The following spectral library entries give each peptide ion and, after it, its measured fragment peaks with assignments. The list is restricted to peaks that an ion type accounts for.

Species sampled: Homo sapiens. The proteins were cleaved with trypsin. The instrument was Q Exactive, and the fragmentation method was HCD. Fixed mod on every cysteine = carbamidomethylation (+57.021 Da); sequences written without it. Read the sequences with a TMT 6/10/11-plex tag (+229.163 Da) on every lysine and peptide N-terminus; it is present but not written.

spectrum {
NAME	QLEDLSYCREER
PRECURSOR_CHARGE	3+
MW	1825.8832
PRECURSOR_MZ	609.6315
Mass                 RelativeIntensity    Annotation
133.043              4                    Imm-C(cam)
136.076              30                   Imm-Y
158.092              4                    y_1-NH3
175.119              43                   y_1
230.170              73                   intact tag
245.076              4                    int. ED
304.161              40                   y_2
330.233              13                   a_1
358.161              6                    int. LED
358.228              42                   b_1
433.204              9                    y_3
456.704              4                    y_6^2
471.313              26                   b_2
556.760              72                   y_8^2
572.280              4                    y_4-NH3
600.354              20                   b_3
603.963              6                    prec-NH3^3
614.270              7                    y_9^2
697.849              4                    b_9^2
698.353              8                    b_4-NH3
715.381              100                  b_4
732.308              22                   y_5-NH3
735.339              13                   y_11^2
828.465              12                   b_5
895.373              16                   y_6-NH3
897.487              8                    b_6-H2O
915.496              9                    b_6
982.402              29                   y_7-NH3
1210.515             8                    y_9-NH3
1339.555             4                    y_10-NH3
1452.649             7                    y_11-NH3
}
Probability: 90%

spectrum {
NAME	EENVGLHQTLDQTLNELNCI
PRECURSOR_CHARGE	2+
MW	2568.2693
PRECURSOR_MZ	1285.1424
Mass                 RelativeIntensity    Annotation
228.134              10                   int. LN
230.170              20                   intact tag
244.092              21                   int. EN
266.125              10                   int. HQ
275.080              20                   int. NC
292.132              15                   y_2
331.217              7                    a_1
357.176              14                   int. LDQ
359.212              21                   b_1
406.176              6                    y_3
458.223              12                   int. QTLD
460.260              6                    a_2
488.255              24                   b_2
574.303              9                    a_3
602.298              42                   b_3
666.859              11                   b_10-H2O^2
673.372              22                   a_4
675.862              10                   b_10^2
701.365              38                   b_4
724.372              11                   b_11-H2O^2
724.865              15                   b_11-NH3^2
733.377              64                   b_11^2
758.388              87                   b_5
797.407              29                   b_12^2
838.924              42                   b_13-H2O^2
843.476              33                   a_6
847.931              6                    b_13^2
848.432              9                    b_13^2 iso1
871.471              100                  b_6
895.961              8                    b_14-NH3^2
904.474              6                    b_14^2
952.985              11                   b_15-NH3^2
961.493              14                   b_15^2
980.537              22                   a_7
1008.531             50                   b_7
1017.009             8                    b_16-H2O^2
1026.008             8                    b_16^2
1136.587             30                   b_8
1219.622             10                   b_9-H2O
1237.632             8                    b_9
1350.711             8                    b_10
1465.744             24                   b_11
1676.845             6                    b_13-H2O
}
Probability: 99%

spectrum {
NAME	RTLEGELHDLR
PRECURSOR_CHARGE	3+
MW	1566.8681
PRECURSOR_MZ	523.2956
Mass                 RelativeIntensity    Annotation
158.092              7                    y_1-NH3
175.119              28                   y_1
230.170              12                   intact tag
251.150              2                    int. LH
253.093              14                   int. HD
270.192              1                    y_2-H2O
270.648              8                    y_4^2
271.176              6                    y_2-NH3
288.203              100                  y_2
365.226              3                    b_4^2
366.177              5                    int. LHD
403.231              2                    y_3
458.257              24                   b_6^2
470.291              8                    b_2-NH3
514.799              11                   b_7^2
540.288              6                    y_4
583.329              5                    b_8^2
583.376              6                    b_3-NH3
631.835              2                    b_9-H2O^2
632.327              2                    b_9-NH3^2
640.843              24                   b_9^2
653.372              2                    y_5
712.416              5                    b_4-NH3
729.449              2                    b_4
769.439              2                    b_5-NH3
786.465              2                    b_5
839.437              3                    y_7
887.514              9                    a_6
898.483              10                   b_6-NH3
915.509              22                   b_6
1000.595             7                    a_7
1011.567             2                    b_7-NH3
1028.592             6                    b_7
}
Probability: 99%